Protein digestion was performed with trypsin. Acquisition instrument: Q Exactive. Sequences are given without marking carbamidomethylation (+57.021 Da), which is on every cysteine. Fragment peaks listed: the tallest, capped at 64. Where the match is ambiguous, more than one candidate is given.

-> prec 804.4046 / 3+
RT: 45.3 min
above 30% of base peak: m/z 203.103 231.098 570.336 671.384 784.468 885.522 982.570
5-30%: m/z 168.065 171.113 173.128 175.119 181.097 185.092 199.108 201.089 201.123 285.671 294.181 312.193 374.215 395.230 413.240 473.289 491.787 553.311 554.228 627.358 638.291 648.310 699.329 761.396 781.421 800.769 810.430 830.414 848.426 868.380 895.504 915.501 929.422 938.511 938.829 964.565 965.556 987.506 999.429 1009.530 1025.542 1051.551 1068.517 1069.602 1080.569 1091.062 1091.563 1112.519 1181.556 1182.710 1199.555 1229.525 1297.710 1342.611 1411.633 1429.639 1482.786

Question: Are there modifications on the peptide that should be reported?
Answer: No reportable modification.

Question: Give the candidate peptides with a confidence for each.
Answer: TEMGYPLHGQDLSPTITPVQAR
Confidence: firm, 99%

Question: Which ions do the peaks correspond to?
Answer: 171.113 -> int(PT-28) | 173.128 -> int(LS-28) | 175.119 -> y1 | 181.097 -> int(PT-18) | 185.092 -> int(SP) | 199.108 -> int(PT) | 201.123 -> int(LS) | 203.103 -> a2 | 231.098 -> b2 | 285.671 -> y5^2 | 294.181 -> int(PTI-18) | 312.193 -> int(PTI) | 374.215 -> y3 | 413.240 -> int(PTIT) | 491.787 -> y9^2 | 553.311 -> y5-17 | 570.336 -> y5 | 648.310 -> int(PLHGQD) | 671.384 -> y6 | 784.468 -> y7 | 810.430 -> y15^2 | 885.522 -> y8 | 915.501 -> y17^2 | 929.422 -> b8 | 964.565 -> y9-18 | 982.570 -> y9 | 1025.542 -> y19^2 | 1069.602 -> y10 | 1091.062 -> y20^2 | 1091.563 -> y20^2 isotope | 1229.525 -> b11 | 1297.710 -> y12 | 1342.611 -> b12 | 1411.633 -> b13-18 | 1429.639 -> b13 | 1482.786 -> y14